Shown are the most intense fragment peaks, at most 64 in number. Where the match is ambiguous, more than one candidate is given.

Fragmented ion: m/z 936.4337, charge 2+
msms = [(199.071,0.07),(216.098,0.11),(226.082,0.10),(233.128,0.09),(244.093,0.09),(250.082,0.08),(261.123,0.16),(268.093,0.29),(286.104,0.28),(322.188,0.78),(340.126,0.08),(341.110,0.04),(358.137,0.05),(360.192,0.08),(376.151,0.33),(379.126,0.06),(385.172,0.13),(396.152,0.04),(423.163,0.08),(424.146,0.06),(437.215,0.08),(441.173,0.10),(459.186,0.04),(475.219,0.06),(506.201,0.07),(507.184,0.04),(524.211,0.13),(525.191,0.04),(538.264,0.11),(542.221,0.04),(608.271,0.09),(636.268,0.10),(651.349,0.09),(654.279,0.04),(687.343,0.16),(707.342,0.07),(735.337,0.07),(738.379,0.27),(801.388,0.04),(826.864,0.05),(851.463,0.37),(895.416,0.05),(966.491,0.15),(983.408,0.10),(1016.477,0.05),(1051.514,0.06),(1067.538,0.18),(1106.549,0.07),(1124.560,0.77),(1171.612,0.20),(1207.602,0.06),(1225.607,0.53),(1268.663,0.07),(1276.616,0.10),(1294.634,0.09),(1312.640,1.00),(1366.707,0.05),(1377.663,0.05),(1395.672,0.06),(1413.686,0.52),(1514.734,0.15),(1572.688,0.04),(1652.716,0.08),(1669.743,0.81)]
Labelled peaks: 322.188 is y2 +FR, 437.215 is y3 +D, 538.264 is y4 +T, 651.349 is y5 +I, 738.379 is y6 +S, 851.463 is y7 +L, 966.491 is y8 +D, 1067.538 is y9 +T, 1124.560 is y10 +G, 1225.607 is y11 +T, 1312.640 is y12 +S, 1413.686 is y13 +T, 707.342 is y13^2, 1514.734 is y14 +T, 244.093 is b2 +EN, 358.137 is b3 +N, 459.186 is b4 +T, 1106.549 is y10-H2O, 1207.602 is y11-H2O, 1294.634 is y12-H2O, 1395.672 is y13-H2O, 226.082 is b2-H2O, 340.126 is b3-H2O, 341.110 is b3-NH3, 441.173 is b4-H2O, 542.221 is b5-H2O, 216.098 is a2
First choice: ENNTTSTGTDLSITDFR
Assignment confidence: very high, 99%
PTMs: none
Elemental formula: C76H122N22O33
Monoisotopic mass: 1870.8545 Da
Matched intensity: 58%
Protein match: Conserved oligomeric Golgi complex subunit 7 (COG7, P53195)
Protein positions: 183-199
Organism: Saccharomyces cerevisiae

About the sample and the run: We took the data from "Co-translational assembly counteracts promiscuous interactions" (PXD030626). Sample organism: Saccharomyces cerevisiae. Sample details: material: affinity pull-down eluate. The peptides result from digestion with trypsin. The mass spectrometer was Orbitrap Fusion Lumos. Fragments with a clear isotope pattern were recalculated as singly charged ions.